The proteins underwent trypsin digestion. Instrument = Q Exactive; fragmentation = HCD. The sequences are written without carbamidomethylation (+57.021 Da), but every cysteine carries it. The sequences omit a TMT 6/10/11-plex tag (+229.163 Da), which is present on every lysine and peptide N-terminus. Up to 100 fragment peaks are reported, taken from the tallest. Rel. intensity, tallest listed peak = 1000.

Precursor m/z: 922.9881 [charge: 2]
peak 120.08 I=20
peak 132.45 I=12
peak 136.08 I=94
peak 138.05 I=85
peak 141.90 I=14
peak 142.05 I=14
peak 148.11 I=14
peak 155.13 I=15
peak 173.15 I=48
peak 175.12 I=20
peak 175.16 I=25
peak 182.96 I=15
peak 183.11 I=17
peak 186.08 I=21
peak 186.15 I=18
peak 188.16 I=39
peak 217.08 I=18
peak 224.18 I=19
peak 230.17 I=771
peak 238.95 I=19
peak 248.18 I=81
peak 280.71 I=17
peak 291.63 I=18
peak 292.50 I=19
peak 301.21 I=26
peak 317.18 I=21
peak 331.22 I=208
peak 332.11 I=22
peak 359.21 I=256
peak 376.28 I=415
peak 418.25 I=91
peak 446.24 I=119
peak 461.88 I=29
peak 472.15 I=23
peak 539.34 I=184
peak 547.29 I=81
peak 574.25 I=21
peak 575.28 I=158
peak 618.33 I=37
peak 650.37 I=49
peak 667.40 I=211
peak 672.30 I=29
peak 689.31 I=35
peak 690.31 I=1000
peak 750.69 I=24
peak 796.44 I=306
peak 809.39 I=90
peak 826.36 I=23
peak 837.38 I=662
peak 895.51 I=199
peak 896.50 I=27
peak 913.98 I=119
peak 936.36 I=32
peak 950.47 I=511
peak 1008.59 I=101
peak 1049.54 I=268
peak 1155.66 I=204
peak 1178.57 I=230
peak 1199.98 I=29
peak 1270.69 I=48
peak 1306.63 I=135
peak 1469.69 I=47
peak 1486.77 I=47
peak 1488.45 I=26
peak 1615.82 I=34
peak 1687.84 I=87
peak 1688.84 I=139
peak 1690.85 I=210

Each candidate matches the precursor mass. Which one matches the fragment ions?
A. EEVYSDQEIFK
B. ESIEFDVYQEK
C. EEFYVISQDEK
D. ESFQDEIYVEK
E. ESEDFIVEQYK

Answer: E (ESEDFIVEQYK). Matched b and y ion counts: 4 for A, 9 for B, 4 for C, 5 for D and 19 for E.

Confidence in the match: very high
Peak assignments: 120.08 immonium F, 136.08 immonium Y, 217.08 internal-SE, 230.17 whole tag, 331.22 a_1, 332.11 internal-SED, 359.21 b_1, 376.28 y_1, 418.25 a_2, 446.24 b_2, 539.34 y_2, 547.29 a_3, 575.28 b_3, 650.37 y_3-NH3, 667.40 y_3, 672.30 b_4-H2O, 690.31 b_4, 796.44 y_4, 809.39 a_5, 837.38 b_5, 895.51 y_5, 913.98 parent-H2O++, 950.47 b_6, 1008.59 y_6, 1049.54 b_7, 1155.66 y_7, 1178.57 b_8, 1270.69 y_8, 1306.63 b_9, 1469.69 b_10, 1486.77 y_10